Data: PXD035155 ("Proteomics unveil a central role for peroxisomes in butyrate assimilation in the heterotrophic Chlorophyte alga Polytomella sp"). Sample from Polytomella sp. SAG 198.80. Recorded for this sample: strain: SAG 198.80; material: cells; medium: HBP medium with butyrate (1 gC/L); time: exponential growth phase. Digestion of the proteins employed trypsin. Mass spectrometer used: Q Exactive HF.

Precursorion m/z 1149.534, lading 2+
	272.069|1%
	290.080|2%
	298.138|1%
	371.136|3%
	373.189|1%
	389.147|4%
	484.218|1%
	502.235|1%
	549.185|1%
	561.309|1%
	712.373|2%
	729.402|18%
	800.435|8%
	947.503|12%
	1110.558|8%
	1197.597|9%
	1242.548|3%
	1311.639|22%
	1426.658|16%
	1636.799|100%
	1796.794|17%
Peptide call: EC(cam)VLC(cam)PLDNSYFAPAWLSR
ID confidence: 99%
Modified residues: carbamidomethylation on C2 and carbamidomethylation on C5
Formula: C103H152N26O30S2
Calculated monoisotopic mass: 2297.0609 Da
Matched intensity: 90%
Cleavages seen: 12 of 18
Protein: Uncharacterized protein (PPAR00522_LOCUS1802, A0A7S0UKM7)
Location: 33-51
Precursor neutral mass: 2297.053 Da
Order not shown by the fragments: E1-C2, P6-L7, P14-A15, W16-R19
Fragment assignments:
	272.069|1% <b2-H2O>
	290.080|2% <b2>
	298.138|1% <n/a>
	371.136|3% <b3-H2O>
	373.189|1% <internal C(cam)VL>
	389.147|4% <b3>
	484.218|1% <b4-H2O>
	502.235|1% <b4>
	549.185|1% <n/a>
	561.309|1% <y4>
	712.373|2% <y6-NH3>
	729.402|18% <y6>
	800.435|8% <y7>
	947.503|12% <y8>
	1110.558|8% <y9>
	1197.597|9% <y10>
	1242.548|3% <n/a>
	1311.639|22% <y11>
	1426.658|16% <y12>
	1636.799|100% <y14>
	1796.794|17% <n/a>